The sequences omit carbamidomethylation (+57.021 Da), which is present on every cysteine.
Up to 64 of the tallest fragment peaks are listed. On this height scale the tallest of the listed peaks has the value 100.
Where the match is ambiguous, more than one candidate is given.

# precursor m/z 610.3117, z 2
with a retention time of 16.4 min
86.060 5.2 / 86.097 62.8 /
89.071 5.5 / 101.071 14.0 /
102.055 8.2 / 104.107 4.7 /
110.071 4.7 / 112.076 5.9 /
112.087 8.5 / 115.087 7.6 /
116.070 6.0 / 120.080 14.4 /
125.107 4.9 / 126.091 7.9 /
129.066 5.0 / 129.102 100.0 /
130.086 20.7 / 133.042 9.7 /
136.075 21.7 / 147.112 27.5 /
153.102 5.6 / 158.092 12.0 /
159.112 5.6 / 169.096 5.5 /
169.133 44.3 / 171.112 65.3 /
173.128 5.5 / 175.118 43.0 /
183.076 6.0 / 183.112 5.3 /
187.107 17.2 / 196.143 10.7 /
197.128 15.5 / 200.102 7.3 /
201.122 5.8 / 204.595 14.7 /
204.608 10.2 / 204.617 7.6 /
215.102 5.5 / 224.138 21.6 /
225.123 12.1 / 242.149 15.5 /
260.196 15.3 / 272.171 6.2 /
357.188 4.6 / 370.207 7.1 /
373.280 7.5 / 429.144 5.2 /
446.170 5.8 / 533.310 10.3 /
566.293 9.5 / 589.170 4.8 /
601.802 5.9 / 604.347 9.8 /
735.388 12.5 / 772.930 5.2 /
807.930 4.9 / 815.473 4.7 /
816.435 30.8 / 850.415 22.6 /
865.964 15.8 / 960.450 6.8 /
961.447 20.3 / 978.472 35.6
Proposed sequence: (ac)-AKQDMACLLK (prob. 0.60); AK(ac)QDMACLLK (prob. 0.25)
Precursor neutral mass: 1218.609 Da
Labelled peaks under the best match: 86.060 a1; 86.097 imm. L/I; 101.071 imm. Q; 129.102 y1-18; 130.086 y1-17; 133.042 imm. C(cam); 147.112 y1; 224.138 b2-18; 225.123 b2-17; 242.149 b2; 260.196 y2; 370.207 b3; 373.280 y3; 446.170 internal QDMA; 533.310 y4; 601.802 precursor-17^2+; 604.347 y5; 735.388 y6; 850.415 y7; 961.447 y8-17; 978.472 y8

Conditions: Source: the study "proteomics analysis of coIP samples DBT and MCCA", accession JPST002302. The analysed material came from Mus musculus. Sample conditions: genotype: wild type; treatment: anti-MCCA antibody pull-down. Proteolysis: trypsin. Which instrument and fragmentation? Q Exactive and HCD.